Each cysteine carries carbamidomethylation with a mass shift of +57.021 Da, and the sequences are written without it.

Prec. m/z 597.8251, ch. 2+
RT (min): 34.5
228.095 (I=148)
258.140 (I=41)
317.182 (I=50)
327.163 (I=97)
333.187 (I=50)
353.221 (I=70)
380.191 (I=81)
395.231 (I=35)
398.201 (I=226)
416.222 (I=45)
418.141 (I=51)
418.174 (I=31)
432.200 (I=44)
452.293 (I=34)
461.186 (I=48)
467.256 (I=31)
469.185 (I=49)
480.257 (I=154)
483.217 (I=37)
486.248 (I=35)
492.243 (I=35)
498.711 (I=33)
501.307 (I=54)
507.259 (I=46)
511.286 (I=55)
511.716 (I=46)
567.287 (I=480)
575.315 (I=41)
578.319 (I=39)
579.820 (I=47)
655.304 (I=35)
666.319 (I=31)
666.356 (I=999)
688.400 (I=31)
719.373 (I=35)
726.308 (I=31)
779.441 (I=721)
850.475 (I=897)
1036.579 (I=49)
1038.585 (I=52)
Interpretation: GTSVAIVSFGTR
Posterior probability: 99%
PTMs: none
Theoretical neutral mass: 1193.6404 Da
Error: -4.0 ppm
Bonds covered: 7 of 11
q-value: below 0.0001
Protein: 1-deoxy-D-xylulose-5-phosphate synthase (dxs, B8GXC4)
Species: Caulobacter vibrioides
Observed mass: 1193.636 Da
Identified fragments: y(6) (666.356) | y(8) (850.475) | y(7) (779.441) | y(5) (567.287) | b(5)-H2O (398.201) | y(4) (480.257) | b(3)-H2O (228.095) | b(4)-H2O (327.163) | b(6)-H2O (511.286) | y(3) (333.187) | y(10) (1036.579)

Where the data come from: Source species: Caulobacter vibrioides NA1000. Sample conditions: strain: NA1000; medium: PYE. Proteins were proteolysed with trypsin. Tandem mass spectra were obtained on timsTOF Pro.